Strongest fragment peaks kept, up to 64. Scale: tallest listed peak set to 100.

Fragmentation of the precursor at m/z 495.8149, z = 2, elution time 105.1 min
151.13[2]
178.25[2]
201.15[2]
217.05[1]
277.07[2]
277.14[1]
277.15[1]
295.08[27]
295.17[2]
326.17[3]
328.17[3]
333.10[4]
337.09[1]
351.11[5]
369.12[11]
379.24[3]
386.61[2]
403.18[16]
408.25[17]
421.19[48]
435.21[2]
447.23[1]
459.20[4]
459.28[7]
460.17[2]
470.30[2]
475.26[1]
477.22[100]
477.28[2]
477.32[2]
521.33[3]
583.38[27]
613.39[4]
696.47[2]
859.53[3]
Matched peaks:
295.17 → y(2)
408.25 → y(3)
521.33 → y(4)
470.30 → b(5)
583.38 → b(6)
696.47 → b(7)
859.53 → b(8)
277.15 → y(2)-H2O
Sequence: SLVGLLLYL - 0.25; alternatively LDKLLLYL - 0.25; alternatively AVSLVLLYL - 0.20; alternatively LGVLSILYI - 0.05; alternatively something unlisted - 0.25
More than one peptide fits the precursor and some of the fragments.
Observed mass: 989.615 Da

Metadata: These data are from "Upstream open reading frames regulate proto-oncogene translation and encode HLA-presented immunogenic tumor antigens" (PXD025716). Organism of origin: Homo sapiens. Sample details: material: CD34-enriched hematopoietic progenitor cells from mobilized blood; clinical group: benign (no hematological malignancy); extract: HLA class I peptides (W6/32 immunoaffinity); method: nano-LC-MS/MS, Orbitrap Fusion Lumos, CID, positive. No protease was added before measurement. Fragmentation type: CID.